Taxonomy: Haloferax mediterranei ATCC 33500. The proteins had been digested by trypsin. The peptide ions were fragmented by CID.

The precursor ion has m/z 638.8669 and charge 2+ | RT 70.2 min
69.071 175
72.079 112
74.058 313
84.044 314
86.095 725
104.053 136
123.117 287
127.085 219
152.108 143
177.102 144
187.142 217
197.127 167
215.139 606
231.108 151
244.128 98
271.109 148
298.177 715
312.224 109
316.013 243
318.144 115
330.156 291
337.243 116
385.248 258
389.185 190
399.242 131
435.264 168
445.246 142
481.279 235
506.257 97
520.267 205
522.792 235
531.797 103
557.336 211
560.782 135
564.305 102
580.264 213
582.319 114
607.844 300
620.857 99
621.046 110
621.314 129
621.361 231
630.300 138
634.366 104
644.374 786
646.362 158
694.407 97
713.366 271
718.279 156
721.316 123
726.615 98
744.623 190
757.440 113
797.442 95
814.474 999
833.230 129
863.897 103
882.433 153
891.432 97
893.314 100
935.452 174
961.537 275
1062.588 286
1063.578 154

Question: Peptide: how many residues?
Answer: Peptide length = 12 residues.

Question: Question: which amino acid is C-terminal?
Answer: R, that is, arginine.

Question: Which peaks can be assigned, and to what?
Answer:
- y8, 814.474
- y6, 644.374
- Imm-L/I, 86.095
- b3-18, 298.177
- b2, 215.139
- y10, 1062.588
- y9, 961.537
- y9^2+, 481.279
- y10-18^2+, 522.792
- a2, 187.142
- y5, 557.336
- b5, 520.267
- b2-18, 197.127
- b4-18, 445.246
- y11^2+, 582.319
- y7, 757.440
- y10^2+, 531.797
- y8-17, 797.442

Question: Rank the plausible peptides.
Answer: ITTFGISPTAIR (almost certain, 99%)

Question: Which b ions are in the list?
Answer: b2 and b5.

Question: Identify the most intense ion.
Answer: m/z 814.474 corresponds to y8, i.e. the last 8 residues (GISPTAIR), charge 1+.

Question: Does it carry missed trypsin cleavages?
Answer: No missed sites.